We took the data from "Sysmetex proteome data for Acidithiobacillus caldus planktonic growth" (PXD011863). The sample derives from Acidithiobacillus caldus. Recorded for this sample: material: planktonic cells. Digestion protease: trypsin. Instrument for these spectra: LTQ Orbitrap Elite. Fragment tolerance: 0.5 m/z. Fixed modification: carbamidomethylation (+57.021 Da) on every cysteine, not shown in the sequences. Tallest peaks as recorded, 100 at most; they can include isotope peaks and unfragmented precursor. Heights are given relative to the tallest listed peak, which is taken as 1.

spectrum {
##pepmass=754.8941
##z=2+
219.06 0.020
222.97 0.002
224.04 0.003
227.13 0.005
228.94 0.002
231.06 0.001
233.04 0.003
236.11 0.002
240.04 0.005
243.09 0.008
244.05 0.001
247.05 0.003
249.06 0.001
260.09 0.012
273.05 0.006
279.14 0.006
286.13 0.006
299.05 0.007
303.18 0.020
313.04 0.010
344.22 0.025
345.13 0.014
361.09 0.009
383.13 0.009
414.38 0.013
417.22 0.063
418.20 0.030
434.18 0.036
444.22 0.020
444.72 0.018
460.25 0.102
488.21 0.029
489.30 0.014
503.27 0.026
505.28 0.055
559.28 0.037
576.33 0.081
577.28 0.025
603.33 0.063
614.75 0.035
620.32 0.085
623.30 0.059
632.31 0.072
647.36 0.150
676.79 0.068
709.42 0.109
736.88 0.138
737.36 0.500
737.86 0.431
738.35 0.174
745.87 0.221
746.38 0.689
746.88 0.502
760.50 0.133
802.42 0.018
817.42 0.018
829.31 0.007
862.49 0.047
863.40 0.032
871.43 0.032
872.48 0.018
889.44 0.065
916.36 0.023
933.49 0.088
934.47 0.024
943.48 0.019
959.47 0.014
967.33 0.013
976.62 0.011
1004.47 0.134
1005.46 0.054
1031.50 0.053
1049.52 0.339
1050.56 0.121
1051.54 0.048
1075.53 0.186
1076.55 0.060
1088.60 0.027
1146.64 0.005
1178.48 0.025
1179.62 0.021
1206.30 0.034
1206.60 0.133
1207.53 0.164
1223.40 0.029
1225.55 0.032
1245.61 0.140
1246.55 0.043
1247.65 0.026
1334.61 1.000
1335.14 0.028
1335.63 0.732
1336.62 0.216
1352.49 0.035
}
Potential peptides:
- VFGRCELAAAMKR (prob. 99%)
PTMs: only the fixed ones
Chemical formula: C64H109N21O17S2
Calculated mass: 1507.7752 Da
Mass error: -1.0 ppm
Intensity explained: 56%
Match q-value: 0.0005
Protein match: Lysozyme C (LYZ, P00698)
Species: Gallus gallus
Measured neutral mass: 1507.774 Da
Stretches of unproven order: V1-R4
Interpreted peaks: 219.06 = a2+; 417.22 = y3-NH3+; 434.18 = y3+; 460.25 = b4+; 488.21 = y4-NH3+; 505.28 = y4+; 559.28 = y5-NH3+; 576.33 = y5+; 577.28 = y5+ isotope; 620.32 = b5+; 647.36 = y6+; 746.38 = prec-H2O++; 746.88 = prec-NH3++; 760.50 = y7+; 862.49 = b7+; 863.40 = b7+ isotope; 871.43 = y8-H2O+; 889.44 = y8+; 916.36 = b8-NH3+; 933.49 = b8+; 934.47 = b8+ isotope; 1004.47 = b9+; 1005.46 = b9+ isotope; 1031.50 = y9-H2O+; 1049.52 = y9+; 1050.56 = y9+ isotope; 1075.53 = b10+; 1076.55 = b10+ isotope; 1178.48 = a11+; 1206.60 = b11+; 1245.61 = y11-NH3+; 1246.55 = y11-NH3+ isotope; 1334.61 = b12+